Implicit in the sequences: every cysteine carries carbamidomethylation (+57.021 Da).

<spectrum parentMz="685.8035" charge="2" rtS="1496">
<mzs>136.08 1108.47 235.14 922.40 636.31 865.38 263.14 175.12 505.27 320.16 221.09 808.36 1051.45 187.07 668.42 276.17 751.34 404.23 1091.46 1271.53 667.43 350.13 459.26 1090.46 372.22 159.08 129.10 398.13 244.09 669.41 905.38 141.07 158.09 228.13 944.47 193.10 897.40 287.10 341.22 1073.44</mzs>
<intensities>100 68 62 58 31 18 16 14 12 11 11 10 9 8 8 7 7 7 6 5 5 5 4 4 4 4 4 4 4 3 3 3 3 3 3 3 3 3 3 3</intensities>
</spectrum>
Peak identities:
- y1 +R, 175.12
- y2 +T, 276.17
- y3 +Q, 404.23
- y4 +T, 505.27
- y5 +M, 636.31
- y6 +D, 751.34
- y7 +G, 808.36
- y8 +G, 865.38
- y9 +G, 922.40
- y10 +Q(+0.98), 1051.45
- y11 +G, 1108.47
- y12 +Y, 1271.53
- b2 +VY, 263.14
- b3 +G, 320.16
- y1-NH3, 158.09
- y9-NH3, 905.38
- y11-H2O, 1090.46
- a2, 235.14
- internal-GQ(+0.98)-CO, 159.08
- internal-GQ(+0.98), 187.07
- internal-YG-CO, 193.10
- internal-YG, 221.09
- internal-GQ(+0.98)G, 244.09
- internal-GGGD, 287.10
- internal-YGQ(+0.98), 350.13
- immonium Y, 136.08
What it could be: {"VYGQ(+0.98)GGGDMTQTR": "near certain"}
Modifications: deamidation on Q4; Theoretical neutral mass: 1369.5932 Da; Error: -0.6 ppm; Measured neutral mass: 1369.592 Da

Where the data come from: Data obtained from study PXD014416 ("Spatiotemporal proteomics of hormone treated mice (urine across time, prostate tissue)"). Sample source (organism): Mus musculus. Experimental condition: material: prostate; treatment: untreated; time: 8 weeks. The peptides result from digestion with trypsin. The measurements used Q Exactive as the mass spectrometer and HCD for fragmentation.